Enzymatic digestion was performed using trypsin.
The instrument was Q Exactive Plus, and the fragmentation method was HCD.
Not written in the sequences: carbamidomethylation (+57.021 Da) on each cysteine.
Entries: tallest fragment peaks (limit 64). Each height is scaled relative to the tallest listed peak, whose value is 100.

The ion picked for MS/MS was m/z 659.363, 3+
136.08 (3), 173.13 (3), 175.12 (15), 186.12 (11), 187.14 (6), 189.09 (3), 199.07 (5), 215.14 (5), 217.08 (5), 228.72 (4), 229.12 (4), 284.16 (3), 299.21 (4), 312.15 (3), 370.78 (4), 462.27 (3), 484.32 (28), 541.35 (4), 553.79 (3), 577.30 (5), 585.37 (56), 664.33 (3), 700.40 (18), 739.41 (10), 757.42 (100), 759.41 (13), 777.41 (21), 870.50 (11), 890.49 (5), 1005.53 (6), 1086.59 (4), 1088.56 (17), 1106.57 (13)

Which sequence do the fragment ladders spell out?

A precursor at m/z 659.363 with charge 3+ means a neutral mass of 1975.067 Da.

The y ions, taken from the C-terminus, build up from water plus a proton (19.018):
y1 175.12: +156.10 = R
y ion 484.32: +309.20 = a gap that this step does not resolve
y ion 585.37: +101.05 = T
y ion 700.40: +115.03 = D
y ion 757.42: +57.02 = G
y ion 870.50: +113.08 = L/I
y ion 1086.59: +216.09 = maybe D + T, or E + S; order not shown
Gap between the last y ion and the whole peptide (MH+): 889.48 = a gap that this step does not resolve

b ladder from the N-terminus, baseline proton = 1.007:
b2 186.12: +185.11 = maybe G + K; order not shown
b3 299.21: +113.09 = L/I
b4 462.27: +163.06 = Y
b5 577.30: +115.03 = D
b6 664.33: +87.03 = S
b7 777.41: +113.08 = L/I
b8 890.49: +113.08 = L/I
b9 1005.53: +115.04 = D
b10 1106.57: +101.04 = T

That gives [gap 185.11]LYDSLLDTLGDT[gap 309.20]R; these steps do not settle the rest. Mass does not tell L from I, so L stands for either.

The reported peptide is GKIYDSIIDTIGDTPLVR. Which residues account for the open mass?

185.11 Da is GK, whose residues add up to 185.116.
309.20 Da is PLV, whose residues add up to 309.205.
Peptide mass: 1975.063 Da (calculated).

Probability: 99%
Peak identities: y7 (757.42) | y5 (585.37) | y4 (484.32) | b7 (777.41) | y6 (700.40) | b10-18 (1088.56) | y1 (175.12) | b10 (1106.57) | b7-18 (759.41) | b2 (186.12) | y8 (870.50) | y7-18 (739.41) | b9 (1005.53) | internal TI-28 (187.14) | b8 (890.49) | internal DT-18 (199.07) | b5 (577.30) | internal DT (217.08) | internal TI (215.14) | internal ID (229.12) | y10 (1086.59) | b3 (299.21) | b10(2+) (553.79) | b6 (664.33) | b4 (462.27) | internal DT-28 (189.09) | Y immonium (136.08)